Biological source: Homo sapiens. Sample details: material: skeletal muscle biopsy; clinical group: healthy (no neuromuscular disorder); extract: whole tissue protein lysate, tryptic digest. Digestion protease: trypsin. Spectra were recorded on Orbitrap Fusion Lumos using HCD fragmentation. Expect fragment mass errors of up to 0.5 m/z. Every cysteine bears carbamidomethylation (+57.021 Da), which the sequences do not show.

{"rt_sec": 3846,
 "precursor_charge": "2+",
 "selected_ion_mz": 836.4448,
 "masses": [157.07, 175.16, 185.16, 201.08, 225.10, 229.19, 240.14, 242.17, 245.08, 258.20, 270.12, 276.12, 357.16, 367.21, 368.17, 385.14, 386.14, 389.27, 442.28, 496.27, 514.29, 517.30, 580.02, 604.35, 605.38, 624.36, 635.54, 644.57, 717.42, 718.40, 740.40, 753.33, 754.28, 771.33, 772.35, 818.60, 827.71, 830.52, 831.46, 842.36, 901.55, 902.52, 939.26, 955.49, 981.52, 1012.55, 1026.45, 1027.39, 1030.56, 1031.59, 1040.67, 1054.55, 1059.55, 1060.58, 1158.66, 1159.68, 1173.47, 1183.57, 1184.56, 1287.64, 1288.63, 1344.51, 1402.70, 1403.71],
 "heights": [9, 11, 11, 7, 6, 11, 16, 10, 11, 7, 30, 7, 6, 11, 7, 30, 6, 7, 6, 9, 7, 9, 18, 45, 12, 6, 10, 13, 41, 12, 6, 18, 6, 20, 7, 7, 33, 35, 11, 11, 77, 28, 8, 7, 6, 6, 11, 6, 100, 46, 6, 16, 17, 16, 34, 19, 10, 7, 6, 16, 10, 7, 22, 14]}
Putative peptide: (fo)-QLDEKEALISQLTR, 80% or something unlisted, 20%
Neutral mass: 1670.875 Da
Assignments: 157.07 = b1, 175.16 = y1, 242.17 = a2, 258.20 = y2-H2O, 270.12 = b2, 276.12 = y2, 357.16 = a3, 367.21 = b3-H2O, 385.14 = b3, 386.14 = b3 isotope, 389.27 = y3, 442.28 = y8-H2O++, 496.27 = b4-H2O, 514.29 = b4, 517.30 = y4, 580.02 = y10++, 604.35 = y5, 605.38 = y5 isotope, 624.36 = b5-H2O, 635.54 = y11-H2O++, 644.57 = y11++, 717.42 = y6, 718.40 = y6 isotope, 753.33 = b6-H2O, 771.33 = b6, 772.35 = b6 isotope, 827.71 = prec-H2O++, 830.52 = y7, 831.46 = y7 isotope, 842.36 = b7, 901.55 = y8, 902.52 = y8 isotope, 955.49 = b8, 1012.55 = y9-H2O, 1030.56 = y9, 1031.59 = y9 isotope, 1158.66 = y10, 1159.68 = y10 isotope, 1287.64 = y11, 1288.63 = y11 isotope, 1402.70 = y12, 1403.71 = y12 isotope